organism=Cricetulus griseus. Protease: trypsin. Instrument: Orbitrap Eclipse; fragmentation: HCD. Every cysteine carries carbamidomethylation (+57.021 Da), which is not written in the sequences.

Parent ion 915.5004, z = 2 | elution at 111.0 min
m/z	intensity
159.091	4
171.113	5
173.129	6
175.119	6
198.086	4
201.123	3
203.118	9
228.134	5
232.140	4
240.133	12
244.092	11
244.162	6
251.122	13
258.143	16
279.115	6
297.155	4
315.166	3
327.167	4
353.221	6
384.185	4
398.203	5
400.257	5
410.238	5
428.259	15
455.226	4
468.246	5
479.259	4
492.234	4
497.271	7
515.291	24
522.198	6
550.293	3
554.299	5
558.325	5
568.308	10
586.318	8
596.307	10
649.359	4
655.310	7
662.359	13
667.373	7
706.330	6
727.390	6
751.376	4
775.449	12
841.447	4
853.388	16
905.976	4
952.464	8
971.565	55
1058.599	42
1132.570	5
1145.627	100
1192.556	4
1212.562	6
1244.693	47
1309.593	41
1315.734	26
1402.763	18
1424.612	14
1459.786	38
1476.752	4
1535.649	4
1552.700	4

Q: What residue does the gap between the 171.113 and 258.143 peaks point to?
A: Observed difference: 87.030. Matching residue: serine (S). Residue mass: 87.032.

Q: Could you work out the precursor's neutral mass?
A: Neutral mass: 1828.986 Da; formula: (m/z − 1.00728) × 2.

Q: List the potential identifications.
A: GLSLGSAVSSPVLFSPVGR
Assignment confidence: highly likely

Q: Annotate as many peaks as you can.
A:
| m/z | ion |
|---|---|
| 171.113 | b2 |
| 173.129 | LS-CO internal |
| 175.119 | y1 |
| 201.123 | LS internal |
| 232.140 | y2 |
| 240.133 | b3-H2O |
| 258.143 | b3 |
| 315.166 | GSAV internal |
| 353.221 | b4-H2O |
| 410.238 | b5-H2O |
| 428.259 | y4 |
| 497.271 | b6-H2O |
| 558.325 | a7 |
| 568.308 | b7-H2O |
| 586.318 | b7 |
| 649.359 | y13-H2O²⁺ |
| 662.359 | y6 |
| 667.373 | b8-H2O |
| 775.449 | y7 |
| 841.447 | b10-H2O |
| 971.565 | y9 |
| 1058.599 | y10 |
| 1145.627 | y11 |
| 1244.693 | y12 |
| 1315.734 | b14 |
| 1402.763 | b15 |
| 1459.786 | y15 |
Probable co-eluting peptide: FMQDPMEVFVDDETK [z=2] - b2 279.115, b4 522.198, y7 853.388, y8 952.464, y11 1309.593, y12 1424.612